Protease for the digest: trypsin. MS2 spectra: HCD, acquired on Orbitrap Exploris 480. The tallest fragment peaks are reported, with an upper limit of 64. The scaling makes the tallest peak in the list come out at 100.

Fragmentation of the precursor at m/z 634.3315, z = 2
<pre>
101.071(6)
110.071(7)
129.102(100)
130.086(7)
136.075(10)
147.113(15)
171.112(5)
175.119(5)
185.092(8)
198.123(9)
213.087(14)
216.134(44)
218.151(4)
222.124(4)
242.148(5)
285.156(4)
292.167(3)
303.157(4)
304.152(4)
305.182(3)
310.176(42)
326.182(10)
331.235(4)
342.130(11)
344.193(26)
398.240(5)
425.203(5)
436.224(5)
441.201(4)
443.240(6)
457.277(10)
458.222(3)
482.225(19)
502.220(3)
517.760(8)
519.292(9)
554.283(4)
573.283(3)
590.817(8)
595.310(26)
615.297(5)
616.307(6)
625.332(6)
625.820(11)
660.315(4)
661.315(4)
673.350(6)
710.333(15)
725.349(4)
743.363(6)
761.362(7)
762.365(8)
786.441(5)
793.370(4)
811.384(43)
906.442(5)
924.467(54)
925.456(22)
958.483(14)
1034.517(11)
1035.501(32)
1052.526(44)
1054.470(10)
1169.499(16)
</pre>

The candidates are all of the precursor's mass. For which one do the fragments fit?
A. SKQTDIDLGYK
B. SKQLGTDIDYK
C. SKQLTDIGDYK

C, sequence SKQLTDIGDYK. Matches among the b and y ions: 10 for A, 11 for B and 16 for C.

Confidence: 0.99
Fragment assignments: 129.102 = y(1)-H2O | 924.467 = y(8) | 1052.526 = y(9) | 216.134 = b(2) | 811.384 = y(7) | 310.176 = y(2) | 1035.501 = y(9)-NH3 | 344.193 = b(3) | 595.310 = y(5) | 482.225 = y(4) | 147.113 = y(1) | 710.333 = y(6) | 958.483 = b(9) | 1034.517 = y(9)-H2O | 625.820 = p-NH3^2+ | 136.075 = immonium Y | 326.182 = b(3)-H2O | 457.277 = b(4) | 198.123 = b(2)-H2O | 590.817 = y(10)^2+ | 517.760 = y(9)-H2O^2+ | 130.086 = y(1)-NH3 | 673.350 = b(6) | 101.071 = immonium Q | 786.441 = b(7) | 171.112 = int(IG) | 242.148 = int(QL) | 425.203 = y(3) | 793.370 = y(7)-H2O | 292.167 = y(2)-H2O | 458.222 = int(QLTD)